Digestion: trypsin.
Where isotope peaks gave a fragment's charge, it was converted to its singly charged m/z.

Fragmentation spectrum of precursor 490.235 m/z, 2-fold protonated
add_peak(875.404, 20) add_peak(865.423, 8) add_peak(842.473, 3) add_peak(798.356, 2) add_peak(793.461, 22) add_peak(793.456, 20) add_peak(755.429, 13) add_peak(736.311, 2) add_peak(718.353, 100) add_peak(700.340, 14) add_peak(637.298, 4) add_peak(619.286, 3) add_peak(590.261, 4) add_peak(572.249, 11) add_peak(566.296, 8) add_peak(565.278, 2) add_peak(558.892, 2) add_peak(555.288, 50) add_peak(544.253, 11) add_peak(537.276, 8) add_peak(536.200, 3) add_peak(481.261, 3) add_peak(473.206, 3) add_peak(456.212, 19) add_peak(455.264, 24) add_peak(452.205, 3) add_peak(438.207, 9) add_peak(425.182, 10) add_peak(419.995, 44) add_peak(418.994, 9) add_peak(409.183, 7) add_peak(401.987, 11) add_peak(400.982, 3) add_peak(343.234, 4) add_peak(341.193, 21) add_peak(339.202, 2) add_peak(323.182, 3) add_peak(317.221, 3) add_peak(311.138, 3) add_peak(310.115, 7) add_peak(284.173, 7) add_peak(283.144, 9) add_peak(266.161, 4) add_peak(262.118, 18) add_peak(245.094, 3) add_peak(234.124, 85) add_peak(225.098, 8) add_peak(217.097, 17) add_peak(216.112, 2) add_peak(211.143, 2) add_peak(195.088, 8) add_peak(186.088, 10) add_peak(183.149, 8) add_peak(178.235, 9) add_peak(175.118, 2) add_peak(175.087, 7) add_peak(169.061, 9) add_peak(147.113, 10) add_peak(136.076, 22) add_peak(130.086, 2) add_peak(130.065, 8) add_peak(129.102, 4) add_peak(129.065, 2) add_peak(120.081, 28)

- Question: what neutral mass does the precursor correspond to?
  978.455 Da. Working: subtract the proton mass 1.00728 from the m/z, then multiply by 2.

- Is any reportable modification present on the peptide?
  No, none to report.

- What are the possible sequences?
  NFYVDGHK
Certainty: 0.99

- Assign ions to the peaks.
  y1: 147.113
y2: 284.173
y3: 341.193
y5: 555.288
y6: 718.353
y7: 865.423
b2: 262.118
b3: 425.182
y1-18: 129.102
y1-17: 130.086
y2-18: 266.161
y3-18: 323.182
y4-18: 438.207
y5-18: 537.276
y6-18: 700.340
b2-17: 245.094
a2: 234.124
internal GH: 195.088
internal FY-28: 283.144
internal DGH: 310.115
internal FY: 311.138
internal VDGH: 409.183
imm F: 120.081
imm Y: 136.076